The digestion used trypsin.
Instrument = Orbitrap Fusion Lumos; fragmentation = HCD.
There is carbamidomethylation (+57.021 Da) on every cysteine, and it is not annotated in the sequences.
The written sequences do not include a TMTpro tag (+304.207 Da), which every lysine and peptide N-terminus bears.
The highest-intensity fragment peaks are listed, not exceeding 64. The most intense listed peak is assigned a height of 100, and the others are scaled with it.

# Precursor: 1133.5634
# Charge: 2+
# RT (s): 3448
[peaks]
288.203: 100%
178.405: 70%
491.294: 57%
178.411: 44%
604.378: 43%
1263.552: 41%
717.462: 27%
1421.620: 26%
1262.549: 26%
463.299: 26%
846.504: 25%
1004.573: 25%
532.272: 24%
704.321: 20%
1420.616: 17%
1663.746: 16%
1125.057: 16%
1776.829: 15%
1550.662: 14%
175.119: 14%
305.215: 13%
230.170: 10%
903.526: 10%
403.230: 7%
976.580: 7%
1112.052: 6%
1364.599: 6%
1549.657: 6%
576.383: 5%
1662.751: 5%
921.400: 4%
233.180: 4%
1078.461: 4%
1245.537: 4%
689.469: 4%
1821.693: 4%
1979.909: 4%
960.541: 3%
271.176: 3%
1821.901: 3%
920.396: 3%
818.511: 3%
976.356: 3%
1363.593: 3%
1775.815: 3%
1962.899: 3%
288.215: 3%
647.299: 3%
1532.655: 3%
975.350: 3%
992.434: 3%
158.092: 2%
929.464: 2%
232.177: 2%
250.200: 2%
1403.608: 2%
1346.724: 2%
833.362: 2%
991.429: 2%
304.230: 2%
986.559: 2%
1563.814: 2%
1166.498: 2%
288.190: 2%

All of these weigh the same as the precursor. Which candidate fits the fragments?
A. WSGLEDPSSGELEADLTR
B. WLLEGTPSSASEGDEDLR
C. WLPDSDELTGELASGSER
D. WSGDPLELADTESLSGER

Answer: B (WLLEGTPSSASEGDEDLR). Number of matched b and y ions: 3 for A, 23 for B, 5 for C and 3 for D.

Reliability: high, 99%
Matched peaks:
158.092: y1-17
175.119: y1
271.176: y2-17
288.203: y2
305.215: tag ion
403.230: y3
463.299: a1
491.294: b1
532.272: y4
576.383: a2
604.378: b2
647.299: y5
689.469: a3
704.321: y6
717.462: b3
818.511: a4
833.362: y7
846.504: b4
903.526: b5
920.396: y8
976.580: a6
986.559: b6-18
991.429: y9
992.434: y9+i
1004.573: b6
1078.461: y10
1125.057: prec-17^2
1262.549: y12
1346.724: b10
1363.593: y13
1420.616: y14
1421.620: y14+i
1549.657: y15
1662.751: y16
1775.815: y17